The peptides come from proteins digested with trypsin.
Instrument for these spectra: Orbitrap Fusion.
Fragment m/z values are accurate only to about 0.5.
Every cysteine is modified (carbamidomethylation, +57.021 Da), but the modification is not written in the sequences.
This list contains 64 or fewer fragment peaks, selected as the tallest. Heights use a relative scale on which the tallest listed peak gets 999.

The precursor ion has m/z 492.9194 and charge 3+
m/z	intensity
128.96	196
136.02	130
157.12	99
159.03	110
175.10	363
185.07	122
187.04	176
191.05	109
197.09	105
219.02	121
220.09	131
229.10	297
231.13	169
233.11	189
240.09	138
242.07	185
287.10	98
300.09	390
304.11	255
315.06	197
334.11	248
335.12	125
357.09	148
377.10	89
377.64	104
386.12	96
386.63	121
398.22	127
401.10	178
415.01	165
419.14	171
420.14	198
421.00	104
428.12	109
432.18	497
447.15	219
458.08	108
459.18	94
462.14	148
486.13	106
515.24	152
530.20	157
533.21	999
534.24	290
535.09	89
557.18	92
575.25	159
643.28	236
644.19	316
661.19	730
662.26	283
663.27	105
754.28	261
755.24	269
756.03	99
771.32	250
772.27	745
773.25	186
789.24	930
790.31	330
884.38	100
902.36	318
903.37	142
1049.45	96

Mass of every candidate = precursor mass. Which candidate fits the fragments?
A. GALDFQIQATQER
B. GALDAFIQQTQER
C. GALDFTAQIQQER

The answer is B, GALDAFIQQTQER. b and y ions with a match: 7 for A, 13 for B and 7 for C.

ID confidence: firm
Assigned peaks: 175.10 is y1 | 304.11 is y2 | 432.18 is y3 | 533.21 is y4 | 661.19 is y5 | 789.24 is y6 | 902.36 is y7 | 1049.45 is y8 | 128.96 is b2 | 242.07 is b3 | 357.09 is b4 | 428.12 is b5 | 575.25 is b6 | 287.10 is y2-NH3 | 644.19 is y5-NH3 | 772.27 is y6-NH3 | 557.18 is b6-H2O | 534.24 is y4 iso1 | 662.26 is y5 iso1 | 773.25 is y6-NH3 iso1 | 790.31 is y6 iso1 | 903.37 is y7 iso1